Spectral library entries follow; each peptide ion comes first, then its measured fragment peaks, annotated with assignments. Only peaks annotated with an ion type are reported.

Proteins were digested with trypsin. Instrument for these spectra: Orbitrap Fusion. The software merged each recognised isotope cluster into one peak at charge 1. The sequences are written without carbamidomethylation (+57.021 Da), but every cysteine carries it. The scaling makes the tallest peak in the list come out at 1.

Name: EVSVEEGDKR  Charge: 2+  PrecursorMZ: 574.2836
159.112/0.279 "int VS-CO"
175.119/0.322 "y_1"
187.108/0.089 "int VS"
201.123/1.000 "a_2"
229.118/0.228 "b_2"
298.139/0.213 "b_3-H2O"
303.214/0.748 "y_2"
316.149/0.084 "b_3"
460.228/0.091 "y_8++"
475.260/0.143 "y_4"
604.305/0.322 "y_5"
733.354/0.460 "y_6"
832.407/0.148 "y_7"
919.439/0.492 "y_8"
Confidence in the match: 0.99

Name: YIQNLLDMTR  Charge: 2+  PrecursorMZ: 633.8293
101.071/0.174 "immonium Q"
136.076/1.000 "immonium Y"
175.119/0.120 "y_1"
249.159/0.800 "a_2"
277.153/0.093 "b_2"
405.209/0.056 "b_3"
407.206/0.175 "y_3"
486.757/0.053 "y_8-H2O++"
522.235/0.142 "y_4"
748.404/0.126 "y_6"
862.447/0.183 "y_7"
972.507/0.061 "y_8-H2O"
973.482/0.141 "b_8-H2O"
990.495/0.331 "y_8"
Confidence in the match: 0.99

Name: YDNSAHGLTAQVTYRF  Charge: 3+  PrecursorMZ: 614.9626
101.071/0.145 "immonium Q"
110.072/0.174 "immonium H"
120.081/0.115 "immonium F"
136.076/1.000 "immonium Y"
251.103/0.134 "a_2"
279.099/0.099 "b_2"
305.161/0.032 "y_2-NH3"
485.251/0.127 "y_3"
586.298/0.510 "y_4"
685.364/0.354 "y_5"
796.384/0.051 "y_6-NH3"
813.423/0.147 "y_6"
858.366/0.048 "b_8"
884.456/0.054 "y_7"
959.405/0.038 "b_9"
985.500/0.083 "y_8"
1679.815/0.053 "y_15"
Confidence in the match: 0.99

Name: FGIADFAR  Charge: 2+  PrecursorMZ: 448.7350
120.081/1.000 "immonium F"
175.119/0.126 "y_1"
177.102/0.106 "a_2"
205.097/0.144 "b_2"
393.225/0.243 "y_3"
508.253/0.146 "y_4"
579.287/0.525 "y_5"
692.366/0.139 "y_6"
749.394/0.329 "y_7"
Confidence in the match: 0.99